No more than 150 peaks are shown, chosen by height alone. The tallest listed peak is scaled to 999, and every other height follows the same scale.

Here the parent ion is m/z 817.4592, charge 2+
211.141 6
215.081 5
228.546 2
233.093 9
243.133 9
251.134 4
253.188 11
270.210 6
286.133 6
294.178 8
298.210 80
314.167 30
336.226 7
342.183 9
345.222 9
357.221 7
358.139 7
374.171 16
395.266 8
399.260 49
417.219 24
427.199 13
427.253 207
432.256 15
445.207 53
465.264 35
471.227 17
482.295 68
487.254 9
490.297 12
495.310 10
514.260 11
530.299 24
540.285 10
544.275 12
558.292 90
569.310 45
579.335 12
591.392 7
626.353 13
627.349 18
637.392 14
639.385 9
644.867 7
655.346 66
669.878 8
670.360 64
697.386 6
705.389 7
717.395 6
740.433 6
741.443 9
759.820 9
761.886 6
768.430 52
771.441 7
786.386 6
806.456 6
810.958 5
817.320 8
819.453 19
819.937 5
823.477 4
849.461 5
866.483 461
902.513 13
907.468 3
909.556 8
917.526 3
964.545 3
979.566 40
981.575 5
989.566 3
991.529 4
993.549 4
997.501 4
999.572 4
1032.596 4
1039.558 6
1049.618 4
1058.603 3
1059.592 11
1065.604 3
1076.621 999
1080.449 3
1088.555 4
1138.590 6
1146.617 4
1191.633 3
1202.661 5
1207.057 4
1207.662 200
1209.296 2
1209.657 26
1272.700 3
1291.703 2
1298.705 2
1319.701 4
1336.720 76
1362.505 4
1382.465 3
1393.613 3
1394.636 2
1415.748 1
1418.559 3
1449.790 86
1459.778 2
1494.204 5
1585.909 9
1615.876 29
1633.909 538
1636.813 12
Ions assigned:
ion	m/z
y3	345.222
y4	432.256
y5	569.310
y6	670.360
y8	866.483
y9	979.566
y10	1076.621
y11	1207.662
y12	1336.720
y13	1449.790
b3	298.210
b4	427.253
b5	558.292
b6	655.346
b7	768.430
b9	964.545
b10	1065.604
b11	1202.661
b14	1459.778
y8-NH3	849.461
y10-H2O	1058.603
y10-NH3	1059.592
y10-NH3 2+	530.299
b5-H2O	540.285
a4	399.260
a6	627.349
a7	740.433
precursor	1633.909
int. LE	243.133
int. MPL	342.183
int. LEM	374.171
int. LEMP	471.227
int. LLEM	487.254
Likeliest peptide: ALLEMPLPVTHSAVR, probability 99%
Modifications: none
Chemical formula: C73H124N20O20S
Theoretical neutral mass: 1632.9021 Da
Bonds covered: 11 of 14
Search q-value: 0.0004
Taxon: Mus musculus
Precursor neutral mass: 1632.904 Da

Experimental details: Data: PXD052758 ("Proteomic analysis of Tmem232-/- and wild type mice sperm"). In terms of species, the sample is from Mus musculus. Sample details: material: sperm from caudal epididymis; time: 8 weeks old; multiplexed genotypes: Tmem232 knockout and wild type. The proteins underwent trypsin digestion. MS/MS acquired on timsTOF Pro. These are deconvoluted peaks, so an ion of higher charge, the precursor included, can appear at its 1+ m/z.